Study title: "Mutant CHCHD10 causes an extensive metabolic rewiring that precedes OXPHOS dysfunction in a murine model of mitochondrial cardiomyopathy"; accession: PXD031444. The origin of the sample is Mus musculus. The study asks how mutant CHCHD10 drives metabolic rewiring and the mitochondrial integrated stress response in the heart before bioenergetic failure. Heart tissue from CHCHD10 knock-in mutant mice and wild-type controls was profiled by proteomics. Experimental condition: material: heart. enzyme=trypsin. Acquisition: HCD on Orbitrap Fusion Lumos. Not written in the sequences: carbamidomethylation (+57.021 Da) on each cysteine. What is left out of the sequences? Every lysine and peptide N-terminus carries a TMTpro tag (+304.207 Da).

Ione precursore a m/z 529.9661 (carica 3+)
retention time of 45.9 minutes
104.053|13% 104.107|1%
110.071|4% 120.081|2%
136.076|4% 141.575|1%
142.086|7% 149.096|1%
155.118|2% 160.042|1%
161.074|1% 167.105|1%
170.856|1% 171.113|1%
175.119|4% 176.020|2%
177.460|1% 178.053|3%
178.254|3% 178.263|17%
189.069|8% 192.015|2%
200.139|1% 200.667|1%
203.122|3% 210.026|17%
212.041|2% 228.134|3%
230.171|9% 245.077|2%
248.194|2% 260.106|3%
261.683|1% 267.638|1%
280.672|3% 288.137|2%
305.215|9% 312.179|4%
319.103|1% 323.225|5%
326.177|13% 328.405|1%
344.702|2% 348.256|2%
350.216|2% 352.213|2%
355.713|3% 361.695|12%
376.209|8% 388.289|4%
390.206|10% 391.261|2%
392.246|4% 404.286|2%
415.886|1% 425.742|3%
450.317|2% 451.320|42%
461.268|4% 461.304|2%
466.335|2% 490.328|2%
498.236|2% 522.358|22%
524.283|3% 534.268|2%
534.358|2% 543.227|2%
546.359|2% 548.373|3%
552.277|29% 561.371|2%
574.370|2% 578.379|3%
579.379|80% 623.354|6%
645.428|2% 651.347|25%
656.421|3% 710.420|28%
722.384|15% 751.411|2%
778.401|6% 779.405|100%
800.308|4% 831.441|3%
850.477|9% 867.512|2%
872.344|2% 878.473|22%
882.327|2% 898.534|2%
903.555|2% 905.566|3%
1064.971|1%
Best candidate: SCVAGVMGAK - 99%
PTMs: only the fixed ones | Formula: C55[13C]14H120N14[15N]4O19S2 | Calculated mass: 1586.8770 Da | Bonds covered: 9 of 9 | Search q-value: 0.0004 | Residues whose order the peaks leave open: none
Interpreted peaks:
  451.320 y1
  522.358 y2
  261.683 y2 2+
  579.379 y3
  710.420 y4
  355.713 y4 2+
  392.246 b1
  552.277 b2
  651.347 b3
  722.384 b4
  779.405 b5
  878.473 b6
  561.371 y3-H2O
  534.268 b2-H2O
  623.354 a3
  751.411 a5
  850.477 a6
  161.074 int MG-CO
  171.113 int VA
  189.069 int MG
  228.134 int VAG
  260.106 int CV
  288.137 int GVM
  104.053 imm. M
  305.215 tag ion